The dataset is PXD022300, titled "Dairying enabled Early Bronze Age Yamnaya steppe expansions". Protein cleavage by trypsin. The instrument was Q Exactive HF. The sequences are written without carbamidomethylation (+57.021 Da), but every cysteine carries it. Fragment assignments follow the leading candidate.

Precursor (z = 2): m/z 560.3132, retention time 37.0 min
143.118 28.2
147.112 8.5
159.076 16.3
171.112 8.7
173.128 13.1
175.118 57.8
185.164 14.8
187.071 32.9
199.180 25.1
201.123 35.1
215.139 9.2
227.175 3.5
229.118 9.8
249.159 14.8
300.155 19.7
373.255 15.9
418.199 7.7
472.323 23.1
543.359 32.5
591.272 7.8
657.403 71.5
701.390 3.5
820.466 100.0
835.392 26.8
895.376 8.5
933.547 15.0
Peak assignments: 175.118 = y1 +R | 373.255 = y3 +VV | 472.323 = y4 +V | 543.359 = y5 +A | 657.403 = y6 +N | 820.466 = y7 +Y | 933.547 = y8 +I | 187.071 = b2 +GE | 300.155 = b3 +I | 159.076 = a2 | 143.118 = internal AV-CO | 171.112 = internal AV
Proposed peptide: GEIYNAVVVR 0.99
Formula: C50H82N14O15
Precursor error: +3.1 ppm
Intensity explained: 69%
Precursor neutral mass: 1118.612 Da